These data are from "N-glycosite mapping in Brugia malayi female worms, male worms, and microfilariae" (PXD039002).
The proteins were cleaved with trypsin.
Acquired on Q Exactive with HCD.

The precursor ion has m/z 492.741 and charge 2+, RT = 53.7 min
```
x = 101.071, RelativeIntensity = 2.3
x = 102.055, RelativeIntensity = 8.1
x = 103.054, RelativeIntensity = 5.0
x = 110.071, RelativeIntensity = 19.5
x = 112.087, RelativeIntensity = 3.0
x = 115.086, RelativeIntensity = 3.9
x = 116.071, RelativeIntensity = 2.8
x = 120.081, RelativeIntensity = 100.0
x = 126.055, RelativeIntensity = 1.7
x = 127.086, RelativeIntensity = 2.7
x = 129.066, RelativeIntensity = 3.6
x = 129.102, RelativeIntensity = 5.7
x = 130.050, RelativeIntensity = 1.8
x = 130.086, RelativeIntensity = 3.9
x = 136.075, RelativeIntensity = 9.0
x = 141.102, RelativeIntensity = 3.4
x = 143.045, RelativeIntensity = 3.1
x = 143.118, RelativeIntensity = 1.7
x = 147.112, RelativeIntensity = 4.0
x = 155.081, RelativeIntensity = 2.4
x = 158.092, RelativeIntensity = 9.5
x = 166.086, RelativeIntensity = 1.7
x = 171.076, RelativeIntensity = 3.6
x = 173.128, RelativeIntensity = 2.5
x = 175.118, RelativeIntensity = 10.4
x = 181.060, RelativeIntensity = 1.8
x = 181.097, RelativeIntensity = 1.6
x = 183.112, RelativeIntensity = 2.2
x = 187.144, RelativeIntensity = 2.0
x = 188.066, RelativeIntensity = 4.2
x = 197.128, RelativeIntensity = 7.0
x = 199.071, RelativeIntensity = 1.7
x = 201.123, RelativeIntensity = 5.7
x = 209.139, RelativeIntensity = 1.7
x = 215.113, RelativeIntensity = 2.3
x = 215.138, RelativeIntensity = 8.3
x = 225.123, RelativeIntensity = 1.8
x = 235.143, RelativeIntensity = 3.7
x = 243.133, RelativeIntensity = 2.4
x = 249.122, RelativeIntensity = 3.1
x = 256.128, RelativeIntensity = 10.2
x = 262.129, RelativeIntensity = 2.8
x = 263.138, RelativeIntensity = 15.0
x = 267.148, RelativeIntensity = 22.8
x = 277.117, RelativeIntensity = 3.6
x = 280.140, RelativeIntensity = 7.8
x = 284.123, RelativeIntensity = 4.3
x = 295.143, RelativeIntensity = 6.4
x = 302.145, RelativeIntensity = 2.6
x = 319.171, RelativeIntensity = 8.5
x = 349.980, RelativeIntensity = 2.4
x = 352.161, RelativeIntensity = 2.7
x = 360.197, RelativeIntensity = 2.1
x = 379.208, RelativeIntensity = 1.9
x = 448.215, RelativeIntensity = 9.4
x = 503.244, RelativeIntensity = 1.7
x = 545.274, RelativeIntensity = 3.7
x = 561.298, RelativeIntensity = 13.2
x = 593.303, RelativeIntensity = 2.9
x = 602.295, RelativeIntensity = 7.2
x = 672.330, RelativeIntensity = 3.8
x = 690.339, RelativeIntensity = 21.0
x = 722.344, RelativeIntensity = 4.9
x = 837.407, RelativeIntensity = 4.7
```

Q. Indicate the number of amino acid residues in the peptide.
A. The peptide is 8 residues long.

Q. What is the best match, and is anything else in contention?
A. {"FFEIESGR": 0.99}

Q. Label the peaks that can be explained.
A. immonium F (120.081); a_2 (267.148); y_6 (690.339); y_5 (561.298); y_1 (175.118); y_1-NH3 (158.092); y_4 (448.215); y_3 (319.171); internal EI-CO (215.138); immonium E (102.055); b_2 (295.143); y_7 (837.407); y_6-H2O (672.330); internal FE (277.117); internal FE-CO (249.122); immonium R-NH3 (112.087); y_3-NH3 (302.145); internal EI (243.133); y_2-NH3 (215.113); internal EI-H2O (225.123)

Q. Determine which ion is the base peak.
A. mz=120.081; ion=immonium F; description=the immonium ion of phenylalanine

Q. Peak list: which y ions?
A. y1, y3, y4, y5, y6 and y7.